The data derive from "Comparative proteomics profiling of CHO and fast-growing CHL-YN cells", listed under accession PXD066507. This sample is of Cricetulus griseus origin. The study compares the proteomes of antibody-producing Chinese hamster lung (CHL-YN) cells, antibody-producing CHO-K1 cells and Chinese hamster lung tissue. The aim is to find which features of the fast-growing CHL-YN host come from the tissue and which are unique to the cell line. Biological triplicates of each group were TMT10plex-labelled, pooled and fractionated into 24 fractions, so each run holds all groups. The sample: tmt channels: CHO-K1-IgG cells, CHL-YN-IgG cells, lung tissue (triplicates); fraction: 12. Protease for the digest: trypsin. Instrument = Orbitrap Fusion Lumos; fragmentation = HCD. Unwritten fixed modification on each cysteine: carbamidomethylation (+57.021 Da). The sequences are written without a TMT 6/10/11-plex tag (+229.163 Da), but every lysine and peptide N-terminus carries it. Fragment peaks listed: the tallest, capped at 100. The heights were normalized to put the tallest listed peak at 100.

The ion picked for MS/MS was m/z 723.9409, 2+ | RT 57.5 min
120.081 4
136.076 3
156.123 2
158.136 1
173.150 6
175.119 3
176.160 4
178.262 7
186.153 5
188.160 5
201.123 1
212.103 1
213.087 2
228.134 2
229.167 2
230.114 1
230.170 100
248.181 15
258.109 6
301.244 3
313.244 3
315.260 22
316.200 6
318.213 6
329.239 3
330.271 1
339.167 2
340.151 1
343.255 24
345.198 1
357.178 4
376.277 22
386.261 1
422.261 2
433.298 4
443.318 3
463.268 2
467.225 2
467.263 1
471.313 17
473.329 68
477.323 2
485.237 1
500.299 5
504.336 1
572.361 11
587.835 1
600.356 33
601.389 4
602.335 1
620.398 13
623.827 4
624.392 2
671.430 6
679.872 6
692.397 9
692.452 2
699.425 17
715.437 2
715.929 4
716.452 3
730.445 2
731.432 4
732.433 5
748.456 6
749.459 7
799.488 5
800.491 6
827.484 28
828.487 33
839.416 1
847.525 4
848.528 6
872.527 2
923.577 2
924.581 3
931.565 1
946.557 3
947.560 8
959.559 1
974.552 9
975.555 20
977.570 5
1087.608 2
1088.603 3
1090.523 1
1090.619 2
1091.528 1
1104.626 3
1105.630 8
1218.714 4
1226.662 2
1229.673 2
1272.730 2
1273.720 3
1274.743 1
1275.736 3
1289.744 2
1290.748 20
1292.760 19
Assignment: IQEVQFPK 99%
Modified residues: only the fixed ones; Error: +1.7 ppm; Bonds covered: 7 of 7; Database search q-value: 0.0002; Protein: Alpha-1B-glycoprotein isoform X2 (LOC100759976, A0A9J7H654); Location: 66-73; Precursor neutral mass: 1445.867 Da; Order taken from the database: none
Fragment annotation:
Imm-F 120.08
whole tag 230.17
a1 315.26
int(QEV-H2O) 339.17
b1 343.26
int(QEV) 357.18
y1 376.28
a2 443.32
b2 471.31
y2 473.33
int(QEVQ) 485.24
a3 572.36
b3 600.36
y3 620.40
a4 671.43
b4 699.43
y4-H2O 730.45
y4-NH3 731.43
y4 748.46
a5 799.49
b5 827.48
y5 847.53
a6 946.56
b6 974.55
y7-NH3 1087.61
y7 1104.63